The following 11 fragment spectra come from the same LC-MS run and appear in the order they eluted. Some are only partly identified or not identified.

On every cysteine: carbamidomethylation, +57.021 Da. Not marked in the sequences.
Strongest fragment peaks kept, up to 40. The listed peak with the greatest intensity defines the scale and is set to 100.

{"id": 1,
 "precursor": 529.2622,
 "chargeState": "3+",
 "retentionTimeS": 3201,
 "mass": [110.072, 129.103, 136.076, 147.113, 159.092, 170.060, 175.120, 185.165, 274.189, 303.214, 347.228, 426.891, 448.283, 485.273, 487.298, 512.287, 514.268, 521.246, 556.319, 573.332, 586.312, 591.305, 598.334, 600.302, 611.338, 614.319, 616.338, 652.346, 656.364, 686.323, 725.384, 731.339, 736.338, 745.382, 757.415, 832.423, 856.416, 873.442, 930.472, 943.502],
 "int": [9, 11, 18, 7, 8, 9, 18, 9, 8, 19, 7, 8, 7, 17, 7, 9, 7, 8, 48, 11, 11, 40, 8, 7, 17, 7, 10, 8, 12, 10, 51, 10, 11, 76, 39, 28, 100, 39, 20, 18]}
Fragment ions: nothing assigned
Rank 1: unidentified

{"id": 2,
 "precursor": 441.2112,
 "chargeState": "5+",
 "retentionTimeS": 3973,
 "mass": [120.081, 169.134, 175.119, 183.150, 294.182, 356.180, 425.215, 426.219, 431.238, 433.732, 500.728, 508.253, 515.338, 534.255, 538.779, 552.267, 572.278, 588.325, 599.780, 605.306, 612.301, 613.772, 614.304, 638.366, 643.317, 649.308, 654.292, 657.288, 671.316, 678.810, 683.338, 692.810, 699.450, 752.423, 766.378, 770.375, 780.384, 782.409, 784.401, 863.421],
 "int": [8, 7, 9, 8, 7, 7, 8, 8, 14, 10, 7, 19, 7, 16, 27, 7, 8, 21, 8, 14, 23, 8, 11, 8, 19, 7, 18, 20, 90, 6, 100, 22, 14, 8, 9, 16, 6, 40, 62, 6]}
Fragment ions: nothing assigned
Rank 1: not identified

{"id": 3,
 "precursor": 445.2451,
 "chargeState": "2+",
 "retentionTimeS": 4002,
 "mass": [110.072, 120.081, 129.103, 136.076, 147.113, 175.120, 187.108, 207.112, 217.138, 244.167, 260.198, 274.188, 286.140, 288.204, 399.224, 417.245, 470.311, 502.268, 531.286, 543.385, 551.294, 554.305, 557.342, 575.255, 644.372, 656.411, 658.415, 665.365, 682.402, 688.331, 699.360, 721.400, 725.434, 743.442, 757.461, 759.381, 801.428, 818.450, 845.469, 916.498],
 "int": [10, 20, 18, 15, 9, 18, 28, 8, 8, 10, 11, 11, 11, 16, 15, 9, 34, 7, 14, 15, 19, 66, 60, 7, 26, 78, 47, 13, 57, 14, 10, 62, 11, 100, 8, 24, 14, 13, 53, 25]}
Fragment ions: nothing assigned
Rank 1: unassigned

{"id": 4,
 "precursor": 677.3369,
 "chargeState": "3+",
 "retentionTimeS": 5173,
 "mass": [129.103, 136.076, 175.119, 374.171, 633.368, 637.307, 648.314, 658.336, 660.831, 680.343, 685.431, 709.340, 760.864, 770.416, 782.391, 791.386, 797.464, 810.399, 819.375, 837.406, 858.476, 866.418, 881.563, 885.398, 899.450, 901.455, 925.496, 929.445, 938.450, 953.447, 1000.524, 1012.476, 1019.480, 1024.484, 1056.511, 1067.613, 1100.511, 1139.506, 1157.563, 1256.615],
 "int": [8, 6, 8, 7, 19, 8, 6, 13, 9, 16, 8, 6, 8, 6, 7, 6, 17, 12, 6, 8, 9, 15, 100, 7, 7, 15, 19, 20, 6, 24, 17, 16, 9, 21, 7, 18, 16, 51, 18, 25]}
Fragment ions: nothing assigned
Rank 1: unidentified
Seems to contain ions of: VLDASWYSPGTR, charge 2, m/z 676.34; its peaks: 175.119 y1; 866.418 y7; 953.447 y8; 1019.480 b9; 1024.484 y9; 1139.506 y10

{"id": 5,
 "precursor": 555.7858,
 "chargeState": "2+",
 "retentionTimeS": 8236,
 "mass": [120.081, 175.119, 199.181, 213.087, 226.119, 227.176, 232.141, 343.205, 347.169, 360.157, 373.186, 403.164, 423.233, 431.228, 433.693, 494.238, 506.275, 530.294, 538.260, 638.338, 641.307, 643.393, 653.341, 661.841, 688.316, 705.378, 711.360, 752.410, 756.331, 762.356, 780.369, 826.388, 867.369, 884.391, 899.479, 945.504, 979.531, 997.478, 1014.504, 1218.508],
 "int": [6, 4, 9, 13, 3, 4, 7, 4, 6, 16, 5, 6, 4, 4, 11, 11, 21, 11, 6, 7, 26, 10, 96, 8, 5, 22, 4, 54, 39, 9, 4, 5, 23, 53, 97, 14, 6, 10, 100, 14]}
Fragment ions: 175.119 y1; 884.391 y7; 997.478 y8; 227.176 b2; 867.369 y7-NH3; 433.693 y7-H2O^2; 199.181 a2; 120.081 imm F
Rank 1: LIDFLSCSR (prob. 0.50)

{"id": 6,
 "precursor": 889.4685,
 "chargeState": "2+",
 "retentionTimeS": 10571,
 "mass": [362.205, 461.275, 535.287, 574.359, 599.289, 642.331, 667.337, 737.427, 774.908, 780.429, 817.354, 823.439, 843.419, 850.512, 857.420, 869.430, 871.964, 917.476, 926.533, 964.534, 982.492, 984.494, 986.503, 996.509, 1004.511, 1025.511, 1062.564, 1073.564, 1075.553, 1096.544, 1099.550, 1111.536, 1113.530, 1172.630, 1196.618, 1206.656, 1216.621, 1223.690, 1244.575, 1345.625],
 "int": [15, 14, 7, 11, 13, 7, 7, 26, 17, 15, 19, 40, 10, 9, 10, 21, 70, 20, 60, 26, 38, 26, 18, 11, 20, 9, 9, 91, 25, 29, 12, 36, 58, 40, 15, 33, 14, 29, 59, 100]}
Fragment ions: nothing assigned
Rank 1: unassigned

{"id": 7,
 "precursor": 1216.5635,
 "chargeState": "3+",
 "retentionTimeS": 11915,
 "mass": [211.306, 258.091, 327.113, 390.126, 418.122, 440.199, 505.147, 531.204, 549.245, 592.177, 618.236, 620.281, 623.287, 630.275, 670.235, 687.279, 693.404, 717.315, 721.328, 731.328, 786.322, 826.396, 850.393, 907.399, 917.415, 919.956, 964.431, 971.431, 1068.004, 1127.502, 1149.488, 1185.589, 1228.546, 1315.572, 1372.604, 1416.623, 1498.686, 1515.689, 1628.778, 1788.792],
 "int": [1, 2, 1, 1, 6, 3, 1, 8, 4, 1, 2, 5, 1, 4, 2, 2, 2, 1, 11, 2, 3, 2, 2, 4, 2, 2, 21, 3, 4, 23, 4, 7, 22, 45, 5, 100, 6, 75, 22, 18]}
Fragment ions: nothing assigned
Rank 1: not identified
Seems to contain ions of: LVSSPCCIVTSTYGWTANMER, charge 2, m/z 1216.56; its peaks: 549.245 y4; 620.281 y5; 721.328 y6; 964.431 y8; 1228.546 y10; 1315.572 y11; 1416.623 y12; 1515.689 y13; 1628.778 y14

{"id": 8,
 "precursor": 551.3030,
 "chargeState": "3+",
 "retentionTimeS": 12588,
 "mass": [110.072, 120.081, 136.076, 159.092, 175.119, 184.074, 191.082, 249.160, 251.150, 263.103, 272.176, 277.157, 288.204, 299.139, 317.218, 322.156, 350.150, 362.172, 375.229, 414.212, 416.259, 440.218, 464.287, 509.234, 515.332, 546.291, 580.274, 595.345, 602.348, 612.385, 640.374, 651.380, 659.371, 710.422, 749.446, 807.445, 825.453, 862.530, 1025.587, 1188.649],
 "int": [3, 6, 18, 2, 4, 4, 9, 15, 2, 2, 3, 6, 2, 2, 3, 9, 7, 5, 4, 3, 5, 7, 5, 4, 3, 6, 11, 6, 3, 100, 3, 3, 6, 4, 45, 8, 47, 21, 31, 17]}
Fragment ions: nothing assigned
Rank 1: no reliable match

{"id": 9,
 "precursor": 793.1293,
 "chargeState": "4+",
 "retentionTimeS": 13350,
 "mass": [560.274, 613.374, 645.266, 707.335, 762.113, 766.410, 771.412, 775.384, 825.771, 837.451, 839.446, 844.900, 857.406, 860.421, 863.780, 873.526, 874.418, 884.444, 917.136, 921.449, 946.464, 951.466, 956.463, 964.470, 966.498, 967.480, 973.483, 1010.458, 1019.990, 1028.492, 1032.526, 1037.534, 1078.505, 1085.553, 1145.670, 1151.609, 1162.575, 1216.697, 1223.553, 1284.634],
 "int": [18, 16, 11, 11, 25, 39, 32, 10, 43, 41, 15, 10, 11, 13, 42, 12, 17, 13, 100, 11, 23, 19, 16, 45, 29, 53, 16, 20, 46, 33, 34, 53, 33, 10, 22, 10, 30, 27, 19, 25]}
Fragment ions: nothing assigned
Rank 1: none found

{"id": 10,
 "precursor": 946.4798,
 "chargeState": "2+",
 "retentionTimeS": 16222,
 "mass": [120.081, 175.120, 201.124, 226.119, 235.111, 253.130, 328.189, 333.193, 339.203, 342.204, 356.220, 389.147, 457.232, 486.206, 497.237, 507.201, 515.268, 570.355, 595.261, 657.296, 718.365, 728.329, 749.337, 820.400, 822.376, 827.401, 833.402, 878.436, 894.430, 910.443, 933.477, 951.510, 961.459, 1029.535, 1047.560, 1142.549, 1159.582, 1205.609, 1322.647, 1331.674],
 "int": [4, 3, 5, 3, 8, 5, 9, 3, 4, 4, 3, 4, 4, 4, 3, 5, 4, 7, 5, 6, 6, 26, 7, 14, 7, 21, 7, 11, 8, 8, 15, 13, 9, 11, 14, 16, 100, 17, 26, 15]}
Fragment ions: 333.193 y2; 820.400 y7; 933.477 y8; 1159.582 y10; 1322.647 y11; 328.189 b3; 1142.549 y10-NH3; 342.204 internal DII; 356.220 internal IIE; 389.147 internal GMEA; 657.296 internal PELGME
Rank 1: VDIIEYPELGMEAVWK (prob. 0.90)

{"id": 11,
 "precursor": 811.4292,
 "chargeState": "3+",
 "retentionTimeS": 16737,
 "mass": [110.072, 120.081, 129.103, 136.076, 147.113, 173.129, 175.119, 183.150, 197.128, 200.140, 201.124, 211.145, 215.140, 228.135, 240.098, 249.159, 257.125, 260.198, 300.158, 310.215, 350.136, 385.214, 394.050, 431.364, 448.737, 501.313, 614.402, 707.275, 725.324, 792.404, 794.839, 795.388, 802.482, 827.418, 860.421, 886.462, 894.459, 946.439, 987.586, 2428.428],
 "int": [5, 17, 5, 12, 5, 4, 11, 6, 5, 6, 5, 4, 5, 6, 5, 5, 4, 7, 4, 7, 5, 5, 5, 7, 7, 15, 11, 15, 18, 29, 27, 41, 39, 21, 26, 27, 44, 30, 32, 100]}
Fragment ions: nothing assigned
Rank 1: unidentified

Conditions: Organisms in this study: Homo sapiens and Toxoplasma gondii RH. Infected human fibroblasts were lysed in cell lysis buffer. Proteins were stacked on a NuPAGE gel and digested in-gel with trypsin. NanoLC-MS/MS used a 200 cm µPAC column, a 360-min gradient and a Q Exactive HF. Digestion: trypsin. Source instrument: Q Exactive HF.